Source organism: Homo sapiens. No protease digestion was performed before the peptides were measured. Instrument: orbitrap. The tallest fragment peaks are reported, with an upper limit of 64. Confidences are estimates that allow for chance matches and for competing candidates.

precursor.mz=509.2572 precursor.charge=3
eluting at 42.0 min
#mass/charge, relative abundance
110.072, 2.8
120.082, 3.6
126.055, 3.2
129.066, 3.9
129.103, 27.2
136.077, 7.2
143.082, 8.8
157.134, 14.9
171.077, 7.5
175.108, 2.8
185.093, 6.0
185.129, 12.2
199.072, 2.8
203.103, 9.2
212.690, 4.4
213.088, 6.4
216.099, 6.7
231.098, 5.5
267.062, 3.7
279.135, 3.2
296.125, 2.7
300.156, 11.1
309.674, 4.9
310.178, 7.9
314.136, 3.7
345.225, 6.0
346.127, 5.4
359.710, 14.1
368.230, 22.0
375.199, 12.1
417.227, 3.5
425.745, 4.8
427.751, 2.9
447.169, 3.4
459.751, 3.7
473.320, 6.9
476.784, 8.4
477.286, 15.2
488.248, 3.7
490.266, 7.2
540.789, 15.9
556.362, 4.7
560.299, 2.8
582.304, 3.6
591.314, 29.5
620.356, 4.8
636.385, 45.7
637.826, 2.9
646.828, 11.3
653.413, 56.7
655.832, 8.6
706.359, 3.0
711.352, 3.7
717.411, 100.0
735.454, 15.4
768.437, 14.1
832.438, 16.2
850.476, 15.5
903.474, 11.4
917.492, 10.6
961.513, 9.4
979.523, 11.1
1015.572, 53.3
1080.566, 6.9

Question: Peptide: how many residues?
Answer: 13 amino acid residues.

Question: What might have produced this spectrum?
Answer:
1. NTETTEDVKGRIY - very strong

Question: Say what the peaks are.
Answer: 136.077 -> immonium Y | 199.072 -> b2-NH3 | 216.099 -> b2 | 346.127 -> internal TED | 368.230 -> y6^2+ | 417.227 -> y7-NH3^2+ | 425.745 -> y7^2+ | 490.266 -> y8^2+ | 540.789 -> y9^2+ | 582.304 -> y10-H2O^2+ | 591.314 -> y10^2+ | 636.385 -> y5 | 646.828 -> y11-H2O^2+ | 655.832 -> y11^2+ | 706.359 -> y12^2+ | 735.454 -> y6 | 850.476 -> y7 | 961.513 -> y8-H2O | 979.523 -> y8 | 1080.566 -> y9